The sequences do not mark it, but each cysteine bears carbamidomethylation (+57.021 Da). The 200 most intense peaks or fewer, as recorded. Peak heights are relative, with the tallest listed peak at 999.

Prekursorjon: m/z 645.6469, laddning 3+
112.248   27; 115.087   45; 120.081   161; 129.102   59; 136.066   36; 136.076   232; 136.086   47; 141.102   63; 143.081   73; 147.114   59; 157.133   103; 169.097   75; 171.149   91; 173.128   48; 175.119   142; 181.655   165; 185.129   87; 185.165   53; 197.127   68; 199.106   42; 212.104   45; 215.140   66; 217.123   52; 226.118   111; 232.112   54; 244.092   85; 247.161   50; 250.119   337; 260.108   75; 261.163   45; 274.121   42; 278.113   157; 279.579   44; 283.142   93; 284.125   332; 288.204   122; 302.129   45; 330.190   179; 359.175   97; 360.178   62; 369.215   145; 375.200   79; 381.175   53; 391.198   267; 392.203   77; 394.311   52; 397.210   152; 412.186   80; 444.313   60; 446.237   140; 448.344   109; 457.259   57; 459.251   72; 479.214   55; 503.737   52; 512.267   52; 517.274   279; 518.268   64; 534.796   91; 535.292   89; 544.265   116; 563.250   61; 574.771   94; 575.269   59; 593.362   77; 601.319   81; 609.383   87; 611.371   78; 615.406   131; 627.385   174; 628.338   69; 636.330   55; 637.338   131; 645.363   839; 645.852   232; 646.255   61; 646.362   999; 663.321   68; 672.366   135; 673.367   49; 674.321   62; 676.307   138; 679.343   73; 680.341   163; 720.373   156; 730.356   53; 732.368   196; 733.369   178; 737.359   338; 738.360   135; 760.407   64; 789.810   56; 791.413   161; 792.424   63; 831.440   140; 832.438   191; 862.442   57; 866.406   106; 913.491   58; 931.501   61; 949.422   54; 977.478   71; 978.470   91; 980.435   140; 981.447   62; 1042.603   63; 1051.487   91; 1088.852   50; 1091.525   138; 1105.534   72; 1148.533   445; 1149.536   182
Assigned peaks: {"136.08": "imm Y", "175.12": "y1", "250.12": "a2", "260.11": "b2-H2O", "278.11": "b2", "283.14": "internal PAN", "284.13": "internal PAD", "375.20": "y3", "391.20": "b3", "392.20": "b3 iso1", "397.21": "internal LPAD", "412.19": "internal PANE", "446.24": "y4", "517.27": "y5", "574.77": "y11++", "575.27": "y11++ iso1", "663.32": "y6-NH3", "674.32": "b6", "680.34": "y6", "737.36": "y7", "738.36": "y7 iso1", "866.41": "y8", "980.44": "y9", "1051.49": "y10", "1148.53": "y11", "1149.54": "y11 iso1"}
Peptide candidates:
* NYLPADLPANEGYAAAER, probability 0.99
Formula: C85H127N23O29 | Theoretical neutral mass: 1933.9170 Da | Error: +1.0 ppm | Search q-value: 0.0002 | Protein match: Siderophore exporter MmpL5 (mmpL5, P9WJV1) | Precursor neutral mass: 1933.919 Da | Residues the ladder does not order: N1-Y2, P4-D6, A16-E17

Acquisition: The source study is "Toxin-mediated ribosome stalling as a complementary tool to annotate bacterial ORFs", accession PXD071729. Sample: Mycobacterium tuberculosis H37Rv. Protease: trypsin. Spectra were acquired on Orbitrap Eclipse.